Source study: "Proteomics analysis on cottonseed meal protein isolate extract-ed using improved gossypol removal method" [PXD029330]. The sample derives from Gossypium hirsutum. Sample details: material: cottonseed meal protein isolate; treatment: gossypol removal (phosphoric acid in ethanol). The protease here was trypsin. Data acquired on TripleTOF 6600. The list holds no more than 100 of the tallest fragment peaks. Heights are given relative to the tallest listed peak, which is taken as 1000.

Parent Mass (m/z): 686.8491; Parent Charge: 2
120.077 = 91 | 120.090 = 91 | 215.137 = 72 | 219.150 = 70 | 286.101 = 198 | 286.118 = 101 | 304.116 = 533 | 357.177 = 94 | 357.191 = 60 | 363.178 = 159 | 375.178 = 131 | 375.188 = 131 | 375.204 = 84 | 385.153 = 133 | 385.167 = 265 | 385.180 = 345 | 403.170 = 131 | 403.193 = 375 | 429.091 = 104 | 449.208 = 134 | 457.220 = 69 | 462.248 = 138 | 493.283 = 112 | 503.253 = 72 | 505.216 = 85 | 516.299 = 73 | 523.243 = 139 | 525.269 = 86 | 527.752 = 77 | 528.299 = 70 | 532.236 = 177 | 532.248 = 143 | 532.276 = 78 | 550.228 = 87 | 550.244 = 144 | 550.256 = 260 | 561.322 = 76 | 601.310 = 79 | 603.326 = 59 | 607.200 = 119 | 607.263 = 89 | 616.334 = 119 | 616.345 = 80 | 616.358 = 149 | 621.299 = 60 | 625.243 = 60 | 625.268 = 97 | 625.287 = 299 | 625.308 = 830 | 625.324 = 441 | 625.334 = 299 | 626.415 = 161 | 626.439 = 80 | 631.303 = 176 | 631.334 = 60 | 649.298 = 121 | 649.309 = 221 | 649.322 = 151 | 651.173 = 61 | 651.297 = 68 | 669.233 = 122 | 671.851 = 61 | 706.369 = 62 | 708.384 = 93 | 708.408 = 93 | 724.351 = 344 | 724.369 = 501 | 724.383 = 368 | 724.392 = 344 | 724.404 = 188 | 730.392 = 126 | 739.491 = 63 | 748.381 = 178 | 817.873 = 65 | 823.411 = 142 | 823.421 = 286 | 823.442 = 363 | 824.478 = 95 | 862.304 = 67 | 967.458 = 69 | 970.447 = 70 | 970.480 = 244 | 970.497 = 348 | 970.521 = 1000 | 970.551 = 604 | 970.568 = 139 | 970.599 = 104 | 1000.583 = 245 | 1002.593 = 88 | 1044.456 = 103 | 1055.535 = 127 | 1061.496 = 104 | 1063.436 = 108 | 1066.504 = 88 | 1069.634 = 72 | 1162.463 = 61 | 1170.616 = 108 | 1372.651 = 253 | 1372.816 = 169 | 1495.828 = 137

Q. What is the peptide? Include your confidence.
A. SDTVFVVPAGHPF [99%]

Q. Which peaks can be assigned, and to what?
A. 970.521 is y9 | 625.308 is y6 | 304.116 is b3 | 724.383 is y7 | 823.442 is y8 | 385.167 is b4-18 | 550.256 is b5 | 286.101 is b3-18 | 748.381 is b7 | 532.236 is b5-18 | 631.303 is b6-18 | 363.178 is int PAGH | 649.322 is b6 | 1170.616 is y11 | 457.220 is y4

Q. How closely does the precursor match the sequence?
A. Computed m/z 686.8484, giving +1.0 ppm error.

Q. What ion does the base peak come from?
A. m/z 970.521 = y9; the last 9 residues (FVVPAGHPF), charge 1+.